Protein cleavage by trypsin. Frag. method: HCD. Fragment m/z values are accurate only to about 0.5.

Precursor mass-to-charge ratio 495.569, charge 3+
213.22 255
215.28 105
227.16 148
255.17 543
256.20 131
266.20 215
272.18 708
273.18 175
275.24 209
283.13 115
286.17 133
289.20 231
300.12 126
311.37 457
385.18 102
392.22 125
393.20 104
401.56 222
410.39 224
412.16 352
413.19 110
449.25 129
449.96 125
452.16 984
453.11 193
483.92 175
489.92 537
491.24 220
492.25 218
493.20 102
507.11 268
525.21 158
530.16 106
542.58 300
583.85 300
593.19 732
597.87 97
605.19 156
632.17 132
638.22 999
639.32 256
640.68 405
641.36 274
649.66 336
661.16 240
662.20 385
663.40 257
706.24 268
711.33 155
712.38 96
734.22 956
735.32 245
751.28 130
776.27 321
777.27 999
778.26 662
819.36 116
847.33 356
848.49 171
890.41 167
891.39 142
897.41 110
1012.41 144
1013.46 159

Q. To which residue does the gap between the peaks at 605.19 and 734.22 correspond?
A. It works out to 129.03, which fits glutamate (E) (residue mass 129.04).

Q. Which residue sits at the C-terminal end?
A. R, that is, arginine.

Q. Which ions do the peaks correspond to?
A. {"289.20": "y2 +NR", "452.16": "y3 +Y", "638.22": "y4 +W", "751.28": "y5 +I", "640.68": "y9++", "605.19": "b5", "734.22": "b6 +E", "847.33": "b7 +I", "489.92": "parent-H2O+++", "453.11": "y3 isotope", "639.32": "y4 isotope", "735.32": "b6 isotope", "848.49": "b7 isotope"}

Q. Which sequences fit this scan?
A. GFDREEIWYNR (almost certain)

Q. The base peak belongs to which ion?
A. The peak at m/z 638.22 is y4: the last 4 residues (WYNR), charge 1+.

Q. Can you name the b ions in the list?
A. b5, b6 and b7.

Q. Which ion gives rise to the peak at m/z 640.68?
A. That peak, m/z 640.68, is y9++: the last 9 residues (DREEIWYNR), charge 2+.

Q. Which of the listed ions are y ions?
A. y2, y3, y4, y5 and y9.